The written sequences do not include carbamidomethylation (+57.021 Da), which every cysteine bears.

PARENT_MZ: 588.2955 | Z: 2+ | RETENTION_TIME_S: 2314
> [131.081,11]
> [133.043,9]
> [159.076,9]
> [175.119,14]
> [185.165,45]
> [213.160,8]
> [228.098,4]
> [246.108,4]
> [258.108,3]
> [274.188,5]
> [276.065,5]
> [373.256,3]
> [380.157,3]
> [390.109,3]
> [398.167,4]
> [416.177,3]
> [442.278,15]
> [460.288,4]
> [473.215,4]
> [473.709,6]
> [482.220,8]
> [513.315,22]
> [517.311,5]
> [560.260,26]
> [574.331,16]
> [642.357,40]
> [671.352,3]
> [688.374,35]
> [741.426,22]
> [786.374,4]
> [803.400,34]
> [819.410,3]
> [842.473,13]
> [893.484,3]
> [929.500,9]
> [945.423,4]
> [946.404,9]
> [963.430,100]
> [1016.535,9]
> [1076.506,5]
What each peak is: 175.119 y1 +R, 274.188 y2 +V, 373.256 y3 +V, 460.288 y4 +S, 517.311 y5 +G, 574.331 y6 +G, 688.374 y7 +N, 803.400 y8 +D, 963.430 y9 +C, 482.220 y9++, 1076.506 y10 +I, 213.160 b2 +VI, 442.278 y4-H2O, 671.352 y7-NH3, 786.374 y8-NH3, 945.423 y9-H2O, 946.404 y9-NH3, 473.215 y9-H2O++, 473.709 y9-NH3++, 185.165 a2, 276.065 int CD, 390.109 int CDN, 133.043 immonium C(cam)
Suggested sequence: VICDNGGSVVR
Est. probability: 99%
Runners-up: none
Theoretical neutral mass: 1174.5765 Da
Precursor error: -0.0 ppm
Matched intensity: 65%
Protein: Conserved protein (Rv0911, I6XA34)
Neutral mass: 1174.576 Da
Probably mixed in: SASSTVEAPVAR/2 at m/z 587.81, with 159.076 b2, 246.108 b3, 513.315 y5, 642.357 y6, 741.426 y7, 842.473 y8, 929.500 y9, 1016.535 y10

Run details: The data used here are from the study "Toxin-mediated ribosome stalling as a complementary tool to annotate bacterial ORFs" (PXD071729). Species sampled: Mycobacterium tuberculosis H37Rv. Proteolysis was carried out with trypsin. The mass spectrometer was Orbitrap Eclipse.